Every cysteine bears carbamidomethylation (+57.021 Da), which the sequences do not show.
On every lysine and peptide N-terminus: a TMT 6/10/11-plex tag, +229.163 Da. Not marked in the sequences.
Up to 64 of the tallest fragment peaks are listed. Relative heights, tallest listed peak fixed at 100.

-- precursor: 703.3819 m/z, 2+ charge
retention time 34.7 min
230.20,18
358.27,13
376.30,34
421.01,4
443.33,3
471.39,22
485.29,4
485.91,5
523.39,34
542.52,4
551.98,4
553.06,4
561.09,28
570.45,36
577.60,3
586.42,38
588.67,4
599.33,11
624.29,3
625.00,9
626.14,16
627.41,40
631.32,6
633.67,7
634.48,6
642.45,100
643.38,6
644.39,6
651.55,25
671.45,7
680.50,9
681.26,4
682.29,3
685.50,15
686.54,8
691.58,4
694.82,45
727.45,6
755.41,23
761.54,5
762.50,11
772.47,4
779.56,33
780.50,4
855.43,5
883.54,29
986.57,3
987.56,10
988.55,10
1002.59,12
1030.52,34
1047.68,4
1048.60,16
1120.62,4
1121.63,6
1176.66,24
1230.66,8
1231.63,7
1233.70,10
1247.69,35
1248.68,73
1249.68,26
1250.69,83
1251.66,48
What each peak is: y1 376.30, y2 523.39, y3 651.55, y4 779.56, b3 627.41, b4 755.41, b5 883.54, b6 1030.52, y1-H2O 358.27, y4-H2O 761.54, y4-NH3 762.50, a3 599.33, a4 727.45, a5 855.43, a6 1002.59, p-H2O 2+ 694.82, y4 13C 780.50
Match: FYSQQM[+15.9949]K (0.95)
Chemical formula: C58[13C]8H102N12[15N]2O17S; Monoisotopic mass: 1404.7477 Da; Backbone bonds with an ion: 4 of 6; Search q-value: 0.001; From protein: Son of sevenless homolog 1 (SOS1, Q07889); Taxon: Homo sapiens

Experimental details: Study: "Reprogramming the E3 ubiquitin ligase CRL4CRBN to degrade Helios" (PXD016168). Sample from Homo sapiens. Experimental condition: run type: fraction series; strain: Jurkat; material: cells; health: T-cell acute lymphoblastic leukemia cell line; time: 4 hours; tmt channels: vehicle (DMSO) x3, ALV1 1 µM, ALV2 1 µM; fraction: 24. Digest: trypsin. Tandem mass spectra were obtained on Orbitrap Fusion Lumos by means of CID fragmentation. Fragment masses are of low resolution, good to about 0.5 m/z.